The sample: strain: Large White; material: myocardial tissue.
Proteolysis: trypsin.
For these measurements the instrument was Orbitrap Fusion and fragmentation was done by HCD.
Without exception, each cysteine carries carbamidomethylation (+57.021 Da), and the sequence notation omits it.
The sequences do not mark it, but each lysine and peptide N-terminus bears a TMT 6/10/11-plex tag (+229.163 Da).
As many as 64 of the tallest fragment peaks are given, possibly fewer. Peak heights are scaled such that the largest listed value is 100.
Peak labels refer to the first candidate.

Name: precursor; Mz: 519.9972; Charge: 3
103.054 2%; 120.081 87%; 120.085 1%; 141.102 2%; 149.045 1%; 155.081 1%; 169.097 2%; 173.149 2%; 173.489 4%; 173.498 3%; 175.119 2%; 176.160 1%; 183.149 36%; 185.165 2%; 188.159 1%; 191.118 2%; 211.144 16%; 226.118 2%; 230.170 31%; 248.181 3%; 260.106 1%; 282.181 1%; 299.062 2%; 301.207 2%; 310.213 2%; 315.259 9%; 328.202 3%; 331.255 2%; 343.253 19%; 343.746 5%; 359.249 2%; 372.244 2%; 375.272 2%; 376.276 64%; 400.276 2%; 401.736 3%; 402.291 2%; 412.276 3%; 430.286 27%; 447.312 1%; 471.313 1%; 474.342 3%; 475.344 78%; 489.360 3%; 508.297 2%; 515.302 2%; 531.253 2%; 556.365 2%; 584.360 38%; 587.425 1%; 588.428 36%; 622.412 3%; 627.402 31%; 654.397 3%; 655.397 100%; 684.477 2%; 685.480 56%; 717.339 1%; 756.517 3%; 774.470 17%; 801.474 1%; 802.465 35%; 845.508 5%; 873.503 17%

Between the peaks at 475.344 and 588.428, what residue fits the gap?
Observed difference: 113.084. Matching residue: leucine or isoleucine (L/I). Residue mass: 113.084.

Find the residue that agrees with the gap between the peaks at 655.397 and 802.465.
The distance between the peaks is 147.068, which fits the residue mass of phenylalanine (F), 147.068.

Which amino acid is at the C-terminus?
Lysine (K)

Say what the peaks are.
376.276: y1
475.344: y2
588.428: y3
685.480: y4
756.517: y5
343.253: b1
430.286: b2
584.360: b4
655.397: b5
802.465: b6
873.503: b7
359.249: y1-NH3
412.276: b2-H2O
315.259: a1
402.291: a2
556.365: a4
627.402: a5
774.470: a6
845.508: a7
141.102: int. AP-CO
155.081: int. PG
169.097: int. AP
183.149: int. PL-CO
211.144: int. PL
226.118: int. PGA
282.181: int. APL
310.213: int. PLV
120.081: F immonium
230.170: intact tag

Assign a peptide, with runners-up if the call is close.
ISPGAFAPLVK (0.99)

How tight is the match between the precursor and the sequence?
The mass error is +0.1 ppm, as the calculated m/z is 519.9971.